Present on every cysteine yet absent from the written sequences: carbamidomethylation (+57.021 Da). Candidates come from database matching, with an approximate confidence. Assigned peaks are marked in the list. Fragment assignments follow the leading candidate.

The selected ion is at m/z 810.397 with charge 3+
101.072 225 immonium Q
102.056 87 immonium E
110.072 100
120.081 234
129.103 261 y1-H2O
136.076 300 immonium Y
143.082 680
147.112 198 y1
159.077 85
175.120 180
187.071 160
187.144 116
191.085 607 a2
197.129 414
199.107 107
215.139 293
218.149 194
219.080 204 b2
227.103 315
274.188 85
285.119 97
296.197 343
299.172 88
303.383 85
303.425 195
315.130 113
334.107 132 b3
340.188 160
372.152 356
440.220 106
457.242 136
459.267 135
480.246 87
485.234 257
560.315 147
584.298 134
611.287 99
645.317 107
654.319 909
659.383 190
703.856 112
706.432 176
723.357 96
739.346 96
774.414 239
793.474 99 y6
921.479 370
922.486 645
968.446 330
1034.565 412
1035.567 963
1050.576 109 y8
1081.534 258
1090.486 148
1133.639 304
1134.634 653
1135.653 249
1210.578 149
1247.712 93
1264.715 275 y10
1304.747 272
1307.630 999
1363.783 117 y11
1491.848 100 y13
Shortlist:
1) SMDSSDLSDGAVTLQEYLELKK: 90%
Mods: none | Monoisotopic mass: 2428.1679 Da | Cleavages seen: 8 of 21 | From protein: ARF GTPase-activating protein GIT1 (GIT1, Q9Y2X7) | Protein positions: 410-431 | Protein's organism: Homo sapiens

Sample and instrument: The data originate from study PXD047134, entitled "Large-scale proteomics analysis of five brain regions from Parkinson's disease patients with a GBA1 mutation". Sample organism: Homo sapiens. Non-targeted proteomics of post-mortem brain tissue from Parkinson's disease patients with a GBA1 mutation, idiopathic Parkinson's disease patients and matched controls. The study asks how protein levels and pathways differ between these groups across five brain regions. Proteolysis: trypsin. Fragmentation by HCD; spectra measured on Q Exactive HF.